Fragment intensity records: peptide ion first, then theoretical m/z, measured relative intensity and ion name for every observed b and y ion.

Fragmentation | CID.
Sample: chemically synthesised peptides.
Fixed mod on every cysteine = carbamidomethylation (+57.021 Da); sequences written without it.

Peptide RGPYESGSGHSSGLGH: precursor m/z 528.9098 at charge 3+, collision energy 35
[
pico 156.077 intens. 70 "y1"
pico 213.098 intens. 80 "y2"
pico 214.130 intens. 10 "b2"
pico 326.182 intens. 10 "y3"
pico 347.667 intens. 110 "y7^2+"
pico 376.178 intens. 40 "y8^2+"
pico 383.204 intens. 50 "y4"
pico 419.694 intens. 40 "y9^2+"
pico 448.204 intens. 40 "y10^2+"
pico 470.236 intens. 130 "y5"
pico 474.246 intens. 60 "b4"
pico 491.720 intens. 110 "y11^2+"
pico 514.731 intens. 130 "b10^2+"
pico 557.268 intens. 260 "y6"
pico 558.247 intens. 310 "b11^2+"
pico 601.763 intens. 30 "b12^2+"
pico 603.289 intens. 190 "b5"
pico 630.274 intens. 130 "b13^2+"
pico 686.816 intens. 130 "b14^2+"
pico 690.321 intens. 40 "b6"
pico 694.327 intens. 50 "y7"
pico 715.326 intens. 999 "b15^2+"
pico 747.342 intens. 60 "b7"
pico 751.348 intens. 40 "y8"
pico 834.374 intens. 70 "b8"
pico 838.380 intens. 20 "y9"
pico 891.396 intens. 190 "b9"
pico 895.402 intens. 10 "y10"
pico 982.434 intens. 10 "y11"
pico 1028.454 intens. 20 "b10"
]

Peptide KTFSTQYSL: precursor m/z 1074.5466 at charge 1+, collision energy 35
[
pico 377.218 intens. 10 "b3"
pico 382.197 intens. 10 "y3"
pico 464.250 intens. 60 "b4"
pico 510.256 intens. 50 "y4"
pico 565.298 intens. 140 "b5"
pico 611.304 intens. 30 "y5"
pico 693.357 intens. 290 "b6"
pico 698.336 intens. 40 "y6"
pico 845.404 intens. 100 "y7"
pico 856.420 intens. 999 "b7"
pico 943.452 intens. 869 "b8"
pico 946.452 intens. 120 "y8"
]

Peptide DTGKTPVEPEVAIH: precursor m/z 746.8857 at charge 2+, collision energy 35
[
pico 269.161 intens. 30 "y2"
pico 340.198 intens. 40 "y3"
pico 397.706 intens. 20 "y7^2+"
pico 402.198 intens. 120 "b4"
pico 439.266 intens. 40 "y4"
pico 495.766 intens. 10 "y9^2+"
pico 503.246 intens. 330 "b5"
pico 527.756 intens. 30 "b10^2+"
pico 546.290 intens. 40 "y10^2+"
pico 568.309 intens. 20 "y5"
pico 577.290 intens. 50 "b11^2+"
pico 600.299 intens. 20 "b6"
pico 610.338 intens. 50 "y11^2+"
pico 612.809 intens. 50 "b12^2+"
pico 638.848 intens. 110 "y12^2+"
pico 665.362 intens. 310 "y6"
pico 669.351 intens. 30 "b13^2+"
pico 689.372 intens. 470 "y13^2+"
pico 699.367 intens. 60 "b7"
pico 794.404 intens. 80 "y7"
pico 828.410 intens. 150 "b8"
pico 893.473 intens. 20 "y8"
pico 925.463 intens. 20 "b9"
pico 990.525 intens. 999 "y9"
pico 1054.505 intens. 40 "b10"
pico 1091.573 intens. 400 "y10"
pico 1153.573 intens. 40 "b11"
pico 1224.611 intens. 90 "b12"
pico 1276.690 intens. 30 "y12"
pico 1337.695 intens. 250 "b13"
]

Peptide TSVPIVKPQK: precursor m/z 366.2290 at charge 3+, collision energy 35
[
pico 147.113 intens. 11 "y1"
pico 189.087 intens. 172 "b2"
pico 356.739 intens. 46 "y6^2+"
pico 372.224 intens. 23 "y3"
pico 405.266 intens. 505 "y7^2+"
pico 454.800 intens. 999 "y8^2+"
pico 475.787 intens. 23 "b9^2+"
pico 498.292 intens. 700 "b5"
pico 500.319 intens. 11 "y4"
pico 599.388 intens. 23 "y5"
pico 809.524 intens. 11 "y7"
]

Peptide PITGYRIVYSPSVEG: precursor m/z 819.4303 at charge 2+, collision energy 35
[
pico 304.150 intens. 20 "y3"
pico 312.192 intens. 10 "b3"
pico 391.182 intens. 10 "y4"
pico 488.235 intens. 460 "y5"
pico 532.277 intens. 30 "b5"
pico 575.267 intens. 490 "y6"
pico 575.816 intens. 120 "b10^2+"
pico 624.343 intens. 20 "b11^2+"
pico 635.327 intens. 20 "y11^2+"
pico 667.859 intens. 170 "b12^2+"
pico 688.378 intens. 90 "b6"
pico 714.362 intens. 20 "y13^2+"
pico 717.393 intens. 290 "b13^2+"
pico 738.330 intens. 250 "y7"
pico 781.914 intens. 999 "b14^2+"
pico 801.462 intens. 210 "b7"
pico 837.399 intens. 30 "y8"
pico 900.530 intens. 579 "b8"
pico 950.483 intens. 30 "y9"
pico 1063.594 intens. 959 "b9"
pico 1106.584 intens. 40 "y10"
pico 1150.625 intens. 859 "b10"
pico 1269.647 intens. 20 "y11"
pico 1326.669 intens. 30 "y12"
pico 1334.710 intens. 60 "b12"
pico 1427.717 intens. 80 "y13"
pico 1433.779 intens. 90 "b13"
]

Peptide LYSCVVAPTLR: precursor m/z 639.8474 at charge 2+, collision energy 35
[
pico 277.155 intens. 100 "b2"
pico 328.708 intens. 20 "y6^2+"
pico 364.187 intens. 60 "b3"
pico 389.251 intens. 20 "y3"
pico 458.258 intens. 30 "y8^2+"
pico 486.303 intens. 999 "y4"
pico 501.774 intens. 260 "y9^2+"
pico 524.217 intens. 60 "b4"
pico 557.341 intens. 969 "y5"
pico 583.305 intens. 50 "y10^2+"
pico 623.286 intens. 390 "b5"
pico 656.409 intens. 919 "y6"
pico 722.354 intens. 430 "b6"
pico 755.477 intens. 240 "y7"
pico 793.391 intens. 509 "b7"
pico 915.508 intens. 130 "y8"
pico 1002.540 intens. 480 "y9"
pico 1104.576 intens. 30 "b10"
]

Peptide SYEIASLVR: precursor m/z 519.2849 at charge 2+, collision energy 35
[
pico 175.119 intens. 70 "y1"
pico 251.103 intens. 360 "b2"
pico 274.187 intens. 210 "y2"
pico 380.145 intens. 370 "b3"
pico 387.271 intens. 140 "y3"
pico 394.237 intens. 70 "y7^2+"
pico 474.303 intens. 529 "y4"
pico 475.769 intens. 140 "y8^2+"
pico 493.229 intens. 440 "b4"
pico 545.341 intens. 799 "y5"
pico 564.266 intens. 320 "b5"
pico 651.298 intens. 90 "b6"
pico 658.425 intens. 589 "y6"
pico 764.383 intens. 100 "b7"
pico 787.467 intens. 999 "y7"
pico 863.451 intens. 120 "b8"
]

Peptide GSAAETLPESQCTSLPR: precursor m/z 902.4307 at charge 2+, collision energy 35
[
pico 272.172 intens. 40 "y2"
pico 385.256 intens. 20 "y3"
pico 472.288 intens. 30 "y4"
pico 517.225 intens. 10 "b6"
pico 573.336 intens. 20 "y5"
pico 587.780 intens. 20 "y10^2+"
pico 630.309 intens. 150 "b7"
pico 733.366 intens. 30 "y6"
pico 759.367 intens. 10 "y13^2+"
pico 794.885 intens. 20 "y14^2+"
pico 856.405 intens. 20 "b9"
pico 861.425 intens. 20 "y7"
pico 948.457 intens. 50 "y8"
pico 1071.495 intens. 10 "b11"
pico 1077.499 intens. 10 "y9"
pico 1174.552 intens. 999 "y10"
pico 1287.636 intens. 80 "y11"
pico 1332.574 intens. 10 "b13"
pico 1388.684 intens. 70 "y12"
pico 1419.606 intens. 20 "b14"
pico 1532.690 intens. 80 "b15"
]

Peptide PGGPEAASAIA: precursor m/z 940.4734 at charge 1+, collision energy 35
[
pico 438.198 intens. 120 "b5"
pico 509.235 intens. 110 "b6"
pico 580.273 intens. 200 "b7"
pico 667.305 intens. 80 "b8"
pico 729.378 intens. 20 "y8"
pico 738.342 intens. 330 "b9"
pico 786.399 intens. 30 "y9"
pico 843.421 intens. 10 "y10"
pico 851.426 intens. 999 "b10"
]

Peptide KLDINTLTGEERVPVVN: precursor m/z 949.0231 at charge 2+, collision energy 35
[
pico 357.213 intens. 60 "b3"
pico 428.250 intens. 110 "y4"
pico 470.297 intens. 30 "b4"
pico 527.319 intens. 20 "y5"
pico 584.340 intens. 20 "b5"
pico 683.420 intens. 70 "y6"
pico 685.388 intens. 60 "b6"
pico 735.402 intens. 130 "b13^2+"
pico 770.920 intens. 40 "y14^2+"
pico 783.928 intens. 30 "b14^2+"
pico 798.472 intens. 110 "b7"
pico 812.462 intens. 160 "y7"
pico 833.462 intens. 450 "b15^2+"
pico 882.996 intens. 999 "b16^2+"
pico 884.976 intens. 50 "y16^2+"
pico 899.520 intens. 100 "b8"
pico 941.505 intens. 80 "y8"
pico 998.527 intens. 180 "y9"
pico 1085.584 intens. 100 "b10"
pico 1099.574 intens. 260 "y10"
pico 1212.658 intens. 100 "y11"
pico 1214.626 intens. 70 "b11"
pico 1313.706 intens. 80 "y12"
pico 1370.727 intens. 50 "b12"
pico 1427.749 intens. 100 "y13"
pico 1469.796 intens. 260 "b13"
pico 1540.833 intens. 60 "y14"
pico 1655.860 intens. 40 "y15"
]

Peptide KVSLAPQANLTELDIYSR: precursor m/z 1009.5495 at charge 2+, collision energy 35
[
pico 425.214 intens. 40 "y3"
pico 428.287 intens. 20 "b4"
pico 499.324 intens. 120 "b5"
pico 538.298 intens. 170 "y4"
pico 653.325 intens. 60 "y5"
pico 724.435 intens. 20 "b7"
pico 760.391 intens. 170 "y13^2+"
pico 766.409 intens. 80 "y6"
pico 795.472 intens. 50 "b8"
pico 895.452 intens. 60 "y7"
pico 909.515 intens. 20 "b9"
pico 945.502 intens. 40 "y17^2+"
pico 996.500 intens. 100 "y8"
pico 1022.599 intens. 20 "b10"
pico 1109.584 intens. 70 "y9"
pico 1123.647 intens. 20 "b11"
pico 1223.627 intens. 130 "y10"
pico 1252.690 intens. 40 "b12"
pico 1294.664 intens. 110 "y11"
pico 1365.774 intens. 20 "b13"
pico 1422.722 intens. 30 "y12"
pico 1480.801 intens. 100 "b14"
pico 1519.775 intens. 999 "y13"
pico 1590.812 intens. 140 "y14"
pico 1593.885 intens. 30 "b15"
pico 1703.896 intens. 30 "y15"
pico 1790.928 intens. 30 "y16"
]

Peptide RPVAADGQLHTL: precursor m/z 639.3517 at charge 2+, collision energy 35
[
pico 233.150 intens. 10 "y2"
pico 254.161 intens. 50 "b2"
pico 353.230 intens. 50 "b3"
pico 370.208 intens. 140 "y3"
pico 398.209 intens. 50 "b8^2+"
pico 454.751 intens. 20 "b9^2+"
pico 463.241 intens. 20 "y9^2+"
pico 483.293 intens. 20 "y4"
pico 495.304 intens. 60 "b5"
pico 523.281 intens. 899 "b10^2+"
pico 561.301 intens. 70 "y11^2+"
pico 573.804 intens. 999 "b11^2+"
pico 610.331 intens. 410 "b6"
pico 611.351 intens. 260 "y5"
pico 667.352 intens. 30 "b7"
pico 668.373 intens. 170 "y6"
pico 783.400 intens. 20 "y7"
pico 795.411 intens. 150 "b8"
pico 908.495 intens. 679 "b9"
pico 925.474 intens. 20 "y9"
pico 1024.542 intens. 20 "y10"
pico 1045.554 intens. 50 "b10"
pico 1121.595 intens. 40 "y11"
]